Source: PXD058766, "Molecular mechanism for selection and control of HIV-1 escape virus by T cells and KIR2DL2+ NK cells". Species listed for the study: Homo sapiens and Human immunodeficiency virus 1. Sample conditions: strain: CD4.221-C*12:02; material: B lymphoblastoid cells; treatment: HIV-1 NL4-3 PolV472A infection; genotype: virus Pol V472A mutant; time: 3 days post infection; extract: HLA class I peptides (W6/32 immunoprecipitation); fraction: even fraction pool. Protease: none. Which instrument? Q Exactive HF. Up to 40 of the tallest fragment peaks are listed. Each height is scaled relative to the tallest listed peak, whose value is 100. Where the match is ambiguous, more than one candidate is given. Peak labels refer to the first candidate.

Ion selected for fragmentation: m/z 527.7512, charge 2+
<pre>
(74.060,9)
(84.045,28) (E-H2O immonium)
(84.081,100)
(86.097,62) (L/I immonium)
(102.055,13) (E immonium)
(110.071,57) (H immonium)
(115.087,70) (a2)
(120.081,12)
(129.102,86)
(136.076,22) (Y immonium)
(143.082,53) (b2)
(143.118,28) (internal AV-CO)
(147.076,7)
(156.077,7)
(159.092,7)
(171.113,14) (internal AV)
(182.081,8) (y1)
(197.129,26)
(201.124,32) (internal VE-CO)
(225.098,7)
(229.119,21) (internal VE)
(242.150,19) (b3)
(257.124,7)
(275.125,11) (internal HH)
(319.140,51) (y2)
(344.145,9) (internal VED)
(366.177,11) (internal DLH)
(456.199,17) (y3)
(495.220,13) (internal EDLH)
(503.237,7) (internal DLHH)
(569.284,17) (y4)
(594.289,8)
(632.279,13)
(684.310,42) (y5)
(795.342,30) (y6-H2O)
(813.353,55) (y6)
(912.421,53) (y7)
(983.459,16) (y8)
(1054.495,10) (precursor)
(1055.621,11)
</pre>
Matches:
  AAVEDLHHY | secure, 99%
Mods: none; Chemical formula: C47H67N13O15; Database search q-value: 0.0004; Protein: Phosphatidylserine decarboxylase proenzyme, mitochondrial (PISD, Q9UG56); Position in protein: 154-162; Observed mass: 1053.488 Da